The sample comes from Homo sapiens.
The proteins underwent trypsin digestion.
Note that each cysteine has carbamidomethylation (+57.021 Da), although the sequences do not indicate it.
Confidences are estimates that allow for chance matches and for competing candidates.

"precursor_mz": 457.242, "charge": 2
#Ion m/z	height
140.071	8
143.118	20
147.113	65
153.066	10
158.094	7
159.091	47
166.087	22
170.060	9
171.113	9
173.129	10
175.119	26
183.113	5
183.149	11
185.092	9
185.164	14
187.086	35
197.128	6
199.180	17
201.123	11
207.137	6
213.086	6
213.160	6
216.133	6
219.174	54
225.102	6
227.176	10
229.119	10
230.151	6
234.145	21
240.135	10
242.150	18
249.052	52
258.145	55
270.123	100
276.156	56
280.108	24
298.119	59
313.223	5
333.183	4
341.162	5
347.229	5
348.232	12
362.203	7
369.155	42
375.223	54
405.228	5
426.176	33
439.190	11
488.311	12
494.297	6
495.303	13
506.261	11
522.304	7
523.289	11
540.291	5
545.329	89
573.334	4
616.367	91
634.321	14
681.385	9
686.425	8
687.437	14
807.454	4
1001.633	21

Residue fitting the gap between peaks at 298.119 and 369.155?
Gap of 71.036 observed, consistent with residue mass 71.037 for alanine (A).

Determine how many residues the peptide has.
Number of residues: 8.

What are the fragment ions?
[(143.118, "internal GL-CO"), (147.113, "y1"), (159.091, "immonium W"), (171.113, "internal GL"), (185.164, "internal LV-CO"), (201.123, "internal VE-CO"), (213.160, "internal LV"), (229.119, "internal VE"), (242.150, "internal AGL"), (258.145, "y2-H2O"), (270.123, "a2"), (276.156, "y2"), (280.108, "b2-H2O"), (298.119, "b2"), (341.162, "a3"), (369.155, "b3"), (375.223, "y3"), (426.176, "b4"), (488.311, "y4"), (545.329, "y5"), (616.367, "y6")]

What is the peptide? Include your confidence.
(-17.03)-QWAGLVEK
Reliability: firm, 99%
Not ruled out: none

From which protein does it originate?
Apolipoprotein E (APOE, P02649), residues 293 to 300.